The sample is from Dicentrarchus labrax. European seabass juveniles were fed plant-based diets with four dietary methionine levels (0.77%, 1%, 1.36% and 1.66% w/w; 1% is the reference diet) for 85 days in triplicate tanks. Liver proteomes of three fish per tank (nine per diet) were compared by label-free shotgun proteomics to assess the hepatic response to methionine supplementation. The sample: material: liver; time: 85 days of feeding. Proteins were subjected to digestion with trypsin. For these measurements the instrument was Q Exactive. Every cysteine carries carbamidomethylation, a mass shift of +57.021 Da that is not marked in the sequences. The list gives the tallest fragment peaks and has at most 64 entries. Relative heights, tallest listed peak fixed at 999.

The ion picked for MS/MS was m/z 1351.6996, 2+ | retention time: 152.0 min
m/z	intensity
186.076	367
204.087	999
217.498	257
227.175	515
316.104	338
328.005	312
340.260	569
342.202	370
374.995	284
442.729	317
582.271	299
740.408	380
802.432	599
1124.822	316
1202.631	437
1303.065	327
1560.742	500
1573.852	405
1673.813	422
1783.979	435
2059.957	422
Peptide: ILLLDMATSALDNESEAIVQEALDK
Est. probability: 90%
Alternative assignments: none
Formula: C116H196N28O43S; Precursor error: +4.2 ppm; Bonds covered: 6 of 24; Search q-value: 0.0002; Protein match: Bile salt export pump (LOC127378842, A0A8C4HBF1); Location: 612-636; Organism: Dicentrarchus labrax; Measured neutral mass: 2701.385 Da
Ions assigned: 802.432 -> y7, 340.260 -> b3, 227.175 -> b2, 1560.742 -> y14, 1202.631 -> y11, 1673.813 -> y15, 342.202 -> internal LLD